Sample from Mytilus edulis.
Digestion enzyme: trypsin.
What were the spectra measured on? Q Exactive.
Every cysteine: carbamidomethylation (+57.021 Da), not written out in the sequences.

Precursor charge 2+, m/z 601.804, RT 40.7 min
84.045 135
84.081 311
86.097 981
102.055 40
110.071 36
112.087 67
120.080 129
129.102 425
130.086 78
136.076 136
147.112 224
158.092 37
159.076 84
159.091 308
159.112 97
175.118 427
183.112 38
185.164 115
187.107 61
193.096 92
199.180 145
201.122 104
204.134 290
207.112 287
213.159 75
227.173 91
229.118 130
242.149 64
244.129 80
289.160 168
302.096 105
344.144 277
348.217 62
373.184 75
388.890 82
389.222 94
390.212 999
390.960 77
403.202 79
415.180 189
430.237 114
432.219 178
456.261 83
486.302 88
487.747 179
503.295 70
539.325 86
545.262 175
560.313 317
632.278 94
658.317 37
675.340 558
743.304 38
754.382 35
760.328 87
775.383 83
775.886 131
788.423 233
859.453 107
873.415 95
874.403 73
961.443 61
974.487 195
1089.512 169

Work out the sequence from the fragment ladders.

The neutral mass calculated from the precursor m/z 601.804 and charge 2+ is 1201.593 Da.

The y series goes from the C-terminus, and its starting value is water plus a proton (19.018):
y1 175.118: +156.100 = R
y(n) 432.219: +257.101 = a gap (could be A + W, or C(+57.02) + P, or E + Q, in either order)
y(n) 560.313: +128.094 = K
y(n) 675.340: +115.027 = D
y(n) 788.423: +113.083 = L/I
y(n) 859.453: +71.030 = A
y(n) 974.487: +115.034 = D
y(n) 1089.512: +115.025 = D
Subtract the last y ion from the whole peptide (MH+): 113.09 = L/I

The b-ion series, read from the N-terminus, with a start of 1.007 (one proton):
b2 229.118: +228.111 = a gap (could be D + L/I, or E + V, or M + P, in either order)
b3 344.144: +115.026 = D
b4 415.180: +71.036 = A

Result: LDDALDK[gap 257.101]R, incomplete where a mass is shown. Read L as L or I.

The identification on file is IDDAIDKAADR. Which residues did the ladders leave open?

- AAD: calculated 257.101, observed 257.101
Calculated mass 1201.594 Da; observed 1201.593 Da.

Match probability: 99%
Peak labels: imm(K-NH3) at 84.08; imm(L/I) at 86.10; imm(R-NH3) at 112.09; y1-NH3 at 158.09; y1 at 175.12; a2 at 201.12; b2 at 229.12; internal-DK at 244.13; internal-DDA at 302.10; b3 at 344.14; b4 at 415.18; y8++ at 430.24; y4 at 432.22; y9++ at 487.75; y10++ at 545.26; y5 at 560.31; y6-NH3 at 658.32; y6 at 675.34; y7 at 788.42; y8 at 859.45; y9 at 974.49; y10 at 1089.51